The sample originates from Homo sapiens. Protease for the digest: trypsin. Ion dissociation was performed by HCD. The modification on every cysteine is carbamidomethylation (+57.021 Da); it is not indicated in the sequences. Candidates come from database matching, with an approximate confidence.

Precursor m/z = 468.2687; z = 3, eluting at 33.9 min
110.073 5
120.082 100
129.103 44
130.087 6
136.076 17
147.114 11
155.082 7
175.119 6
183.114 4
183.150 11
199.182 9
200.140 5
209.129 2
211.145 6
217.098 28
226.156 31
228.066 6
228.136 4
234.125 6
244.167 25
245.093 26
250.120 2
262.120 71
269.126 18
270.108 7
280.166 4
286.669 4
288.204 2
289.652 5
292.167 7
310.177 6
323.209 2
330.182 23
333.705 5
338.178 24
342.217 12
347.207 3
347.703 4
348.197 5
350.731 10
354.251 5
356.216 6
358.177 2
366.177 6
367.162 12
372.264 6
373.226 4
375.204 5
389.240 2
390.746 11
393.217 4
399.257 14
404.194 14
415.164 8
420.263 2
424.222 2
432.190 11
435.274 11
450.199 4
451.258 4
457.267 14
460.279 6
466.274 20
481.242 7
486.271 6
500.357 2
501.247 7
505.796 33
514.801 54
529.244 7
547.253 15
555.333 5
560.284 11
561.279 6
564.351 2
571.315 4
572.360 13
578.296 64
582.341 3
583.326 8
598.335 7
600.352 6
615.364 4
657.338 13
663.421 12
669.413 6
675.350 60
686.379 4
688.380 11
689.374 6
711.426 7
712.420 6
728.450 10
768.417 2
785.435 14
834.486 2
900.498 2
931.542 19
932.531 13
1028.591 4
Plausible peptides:
1. FNLPPGNYKKPK [confident]
Modified residues: none | Molecular formula: C67H103N17O16 | Monoisotopic mass: 1401.7769 Da | Mass error: +5.3 ppm | Share of listed intensity explained: 46% | Protein: Fibroblast growth factor 1 (FGF1, P05230) | Observed mass: 1401.784 Da
Fragment matches:
120.082 imm(F)
262.120 b2
514.801 y9++
129.103 y1-H2O
226.156 y2-H2O
245.093 b2-NH3
244.167 y2
466.274 y8++
931.542 y8
269.126 internal PGN
136.076 imm(Y)
657.338 internal PPGNYK
663.421 y5
560.284 internal PGNYK
432.190 internal PGNY
688.380 internal PGNYKK
147.114 y1
529.244 internal PPGNY
372.264 y3
234.125 a2
366.177 internal PPGN
130.087 y1-NH3
375.204 b3
354.251 y3-H2O
1028.591 y9
571.315 b10-H2O++
347.207 a3
389.240 y6++
834.486 y7
500.357 y4
358.177 b3-NH3
420.263 internal YKK